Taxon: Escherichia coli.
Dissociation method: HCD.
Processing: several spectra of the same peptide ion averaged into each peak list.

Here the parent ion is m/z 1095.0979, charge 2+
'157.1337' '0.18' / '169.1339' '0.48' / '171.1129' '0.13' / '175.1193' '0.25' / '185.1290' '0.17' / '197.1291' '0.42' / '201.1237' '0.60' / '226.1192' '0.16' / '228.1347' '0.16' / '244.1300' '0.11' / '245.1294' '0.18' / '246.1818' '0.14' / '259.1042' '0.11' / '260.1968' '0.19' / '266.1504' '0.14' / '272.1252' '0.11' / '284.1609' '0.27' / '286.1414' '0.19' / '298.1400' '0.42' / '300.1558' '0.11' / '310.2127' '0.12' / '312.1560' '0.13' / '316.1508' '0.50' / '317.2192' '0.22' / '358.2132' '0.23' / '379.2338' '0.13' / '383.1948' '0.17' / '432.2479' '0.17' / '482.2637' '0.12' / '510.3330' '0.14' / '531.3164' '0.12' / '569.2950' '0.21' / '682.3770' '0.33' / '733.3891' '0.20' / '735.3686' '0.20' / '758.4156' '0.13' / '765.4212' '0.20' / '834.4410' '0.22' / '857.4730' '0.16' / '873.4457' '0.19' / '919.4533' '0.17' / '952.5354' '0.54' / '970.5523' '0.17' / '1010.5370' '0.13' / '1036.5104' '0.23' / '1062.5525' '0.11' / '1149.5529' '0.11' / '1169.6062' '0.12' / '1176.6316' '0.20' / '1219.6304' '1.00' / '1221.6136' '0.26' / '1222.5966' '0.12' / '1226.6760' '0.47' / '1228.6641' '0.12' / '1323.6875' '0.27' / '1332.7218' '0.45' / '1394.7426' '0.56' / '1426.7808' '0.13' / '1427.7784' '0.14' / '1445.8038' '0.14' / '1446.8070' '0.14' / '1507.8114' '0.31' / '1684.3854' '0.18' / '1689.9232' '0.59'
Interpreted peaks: 246.1818: y2 +VK | 317.2192: y3 +A | 432.2479: y4 +D | 735.3686: y7 +MTA | 834.4410: y8 +V | 531.3164: y10 2+ +KV | 1176.6316: y11 +D | 1323.6875: y12 +F | 1394.7426: y13 +A | 1507.8114: y14 +I | 952.5354: y18 2+ | 171.1129: b2 +GI | 286.1414: b3 +D | 383.1948: b4 +P | 482.2637: b5 +V | 569.2950: b6 +S | 682.3770: b7 +L | 1689.9232: y16-H2O | 266.1504: int PVS-H2O | 284.1609: int PVS | 312.1560: int DPV | 510.3330: int PVSLI
Putative IDs:
#1 GIDPVSLIAFDKVVMTADAVK [near certain]
Formula: C99H165N23O30S | Intensity explained: 36% | Stretches of unproven order: G1-I2, K12-V13, M15-A17, V20-K21